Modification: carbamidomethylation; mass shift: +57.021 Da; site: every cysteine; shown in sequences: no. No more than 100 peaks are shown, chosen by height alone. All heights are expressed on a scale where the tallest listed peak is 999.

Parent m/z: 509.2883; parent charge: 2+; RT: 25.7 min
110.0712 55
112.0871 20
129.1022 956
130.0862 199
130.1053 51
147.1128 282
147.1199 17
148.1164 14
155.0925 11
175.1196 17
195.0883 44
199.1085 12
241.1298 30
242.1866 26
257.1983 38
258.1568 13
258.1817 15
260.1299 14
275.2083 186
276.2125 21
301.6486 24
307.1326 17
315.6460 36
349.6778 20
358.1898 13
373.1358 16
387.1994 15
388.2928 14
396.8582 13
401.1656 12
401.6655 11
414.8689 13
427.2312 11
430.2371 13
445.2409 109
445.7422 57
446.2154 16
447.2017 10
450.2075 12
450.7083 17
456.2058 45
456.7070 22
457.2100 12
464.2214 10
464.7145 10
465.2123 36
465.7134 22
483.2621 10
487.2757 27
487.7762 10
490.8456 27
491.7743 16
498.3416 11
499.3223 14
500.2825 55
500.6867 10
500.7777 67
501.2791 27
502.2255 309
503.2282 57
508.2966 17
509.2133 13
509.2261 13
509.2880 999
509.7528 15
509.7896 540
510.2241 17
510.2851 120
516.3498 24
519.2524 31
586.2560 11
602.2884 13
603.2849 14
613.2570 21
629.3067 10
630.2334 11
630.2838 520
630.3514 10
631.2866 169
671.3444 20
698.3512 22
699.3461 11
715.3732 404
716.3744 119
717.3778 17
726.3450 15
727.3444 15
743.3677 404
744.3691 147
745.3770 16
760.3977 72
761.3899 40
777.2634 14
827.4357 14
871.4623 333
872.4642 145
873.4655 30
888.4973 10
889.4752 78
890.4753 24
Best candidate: TREDQIKK (prob. 99%)
Molecular formula: C42H76N14O15
Calculated monoisotopic mass: 1016.5615 Da
Error: +0.6 ppm
Explained intensity: 82%
Backbone bonds with an ion: 6 of 7
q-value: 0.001
Neutral mass: 1016.562 Da
What each peak is: 112.0871 immonium R-NH3, 129.1022 y1-H2O, 130.0862 y1-NH3, 130.1053 y1-H2O 13C, 147.1128 y1, 148.1164 y1 13C, 241.1298 b2-NH3, 242.1866 internal IK, 257.1983 y2-H2O, 258.1568 b2, 258.1817 y2-NH3, 275.2083 y2, 276.2125 y2 13C, 307.1326 b5-NH3++, 315.6460 b5++, 373.1358 internal EDQ, 387.1994 b3, 388.2928 y3, 427.2312 b7-H2O++, 498.3416 y4-H2O, 499.3223 y4-NH3, 500.2825 p-H2O++, 500.7777 p-NH3++, 501.2791 p-NH3++ 13C, 502.2255 b4, 503.2282 b4 13C, 509.2880 p++, 509.7896 p++ 13C, 516.3498 y4, 602.2884 a5, 613.2570 b5-NH3, 630.2838 b5, 631.2866 b5 13C, 715.3732 a6, 716.3744 a6 13C, 717.3778 a6 13C2, 726.3450 b6-NH3, 743.3677 b6, 744.3691 b6 13C, 745.3770 b6 13C2, 871.4623 b7, 872.4642 b7 13C, 873.4655 b7 13C2

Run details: Cleaved with trypsin. Fragmentation: HCD; instrument: Orbitrap Exploris 480.